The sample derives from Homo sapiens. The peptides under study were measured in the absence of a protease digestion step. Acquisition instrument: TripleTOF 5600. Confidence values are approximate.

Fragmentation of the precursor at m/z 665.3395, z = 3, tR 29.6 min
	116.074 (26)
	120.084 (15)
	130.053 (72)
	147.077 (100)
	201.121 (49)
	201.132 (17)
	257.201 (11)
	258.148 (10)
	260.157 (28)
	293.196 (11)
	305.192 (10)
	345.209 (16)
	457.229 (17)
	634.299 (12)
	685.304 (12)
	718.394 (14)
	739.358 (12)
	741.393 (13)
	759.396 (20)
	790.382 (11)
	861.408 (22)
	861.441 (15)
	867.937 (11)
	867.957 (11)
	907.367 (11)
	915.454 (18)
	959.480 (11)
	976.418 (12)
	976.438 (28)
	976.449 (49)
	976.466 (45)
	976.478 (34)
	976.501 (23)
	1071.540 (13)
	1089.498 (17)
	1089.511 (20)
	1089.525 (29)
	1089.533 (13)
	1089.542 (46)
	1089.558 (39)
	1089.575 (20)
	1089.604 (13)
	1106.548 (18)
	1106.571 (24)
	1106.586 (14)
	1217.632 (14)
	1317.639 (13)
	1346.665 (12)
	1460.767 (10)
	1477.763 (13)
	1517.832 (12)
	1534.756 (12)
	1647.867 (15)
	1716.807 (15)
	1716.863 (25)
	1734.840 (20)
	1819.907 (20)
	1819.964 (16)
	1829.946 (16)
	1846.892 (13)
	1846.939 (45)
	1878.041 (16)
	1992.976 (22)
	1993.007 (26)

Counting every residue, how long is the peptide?
Number of residues: 17.

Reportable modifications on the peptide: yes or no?
Nope.

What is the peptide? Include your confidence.
DLNQYRADIKEMGLSLQ
Confidence: 99%

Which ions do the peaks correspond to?
147.077 (y1+); 130.053 (y1-NH3+); 201.121 (a2+); 976.449 (b8+); 260.157 (y2+); 1716.863 (b15-H2O+); 861.408 (b7+); 1734.840 (b15+); 759.396 (y7-H2O+); 915.454 (b16-H2O++); 1829.946 (b16-H2O+); 1647.867 (b14+); 1217.632 (b10+); 1071.540 (b9-H2O+); 1089.533 (b9+); 1346.665 (b11+); 1534.756 (b13+); 634.299 (b5+); 739.358 (b12++); 790.382 (b6+); 867.937 (b15++); 258.148 (internal KE)

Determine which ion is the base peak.
m/z 147.077 is identified as y1+, representing the last residue (Q), charge 1+.

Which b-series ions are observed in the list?
b5, b6, b7, b8, b9, b10, b11, b12, b13, b14 and b15.